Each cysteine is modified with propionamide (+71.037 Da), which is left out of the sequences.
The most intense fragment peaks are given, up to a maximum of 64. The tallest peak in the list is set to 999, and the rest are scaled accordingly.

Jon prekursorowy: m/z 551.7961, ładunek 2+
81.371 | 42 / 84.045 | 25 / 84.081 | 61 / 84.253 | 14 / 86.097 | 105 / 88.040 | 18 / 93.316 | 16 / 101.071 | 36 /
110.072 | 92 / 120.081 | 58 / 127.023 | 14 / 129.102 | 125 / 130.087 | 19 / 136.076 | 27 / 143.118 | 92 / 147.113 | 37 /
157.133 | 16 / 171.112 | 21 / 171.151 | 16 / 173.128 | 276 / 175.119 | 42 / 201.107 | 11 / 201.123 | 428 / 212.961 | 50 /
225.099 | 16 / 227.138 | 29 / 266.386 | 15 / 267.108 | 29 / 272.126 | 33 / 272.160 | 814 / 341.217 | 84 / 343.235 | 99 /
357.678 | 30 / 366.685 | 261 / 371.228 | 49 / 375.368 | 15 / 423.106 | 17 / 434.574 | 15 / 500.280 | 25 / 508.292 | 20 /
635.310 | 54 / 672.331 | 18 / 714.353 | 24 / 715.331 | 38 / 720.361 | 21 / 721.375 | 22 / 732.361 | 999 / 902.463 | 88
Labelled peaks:
  86.097 immonium L/I
  143.118 AV-CO internal
  171.112 AV internal
  173.128 a2
  175.119 y1
  201.123 b2
  272.160 b3
  343.235 a4
  357.678 y7-H2O++
  366.685 y7++
  371.228 b4
  635.310 y6
  714.353 y7-H2O
  715.331 y7-NH3
  732.361 y7
  902.463 y9
Rank 1: SIAVPGTSNTR (0.99)
Chemical formula: C45H79N15O17 | Calculated mass: 1101.5778 Da | Mass error: -0.2 ppm | Intensity explained: 77% | Backbone bonds with an ion: 5 of 10 | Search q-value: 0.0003 | Protein match: DNA damage inducible 1 homolog 2 (DDI2, G3MYQ6) | Residues: 98-108 | Organism: Bos taurus | Neutral mass: 1101.578 Da | Order taken from the database: S1-I2, G6-T10

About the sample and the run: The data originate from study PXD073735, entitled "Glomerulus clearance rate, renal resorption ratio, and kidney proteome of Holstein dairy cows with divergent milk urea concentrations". The sample analysed here came from Bos taurus. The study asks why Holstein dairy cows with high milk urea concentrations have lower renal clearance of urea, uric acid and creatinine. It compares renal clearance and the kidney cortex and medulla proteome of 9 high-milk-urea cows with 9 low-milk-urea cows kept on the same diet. The sample: strain: German Holstein; material: kidney cortex and medulla; medium: total mixed ration, 15% crude protein. For digestion, trypsin was used. MS used: Q Exactive HF.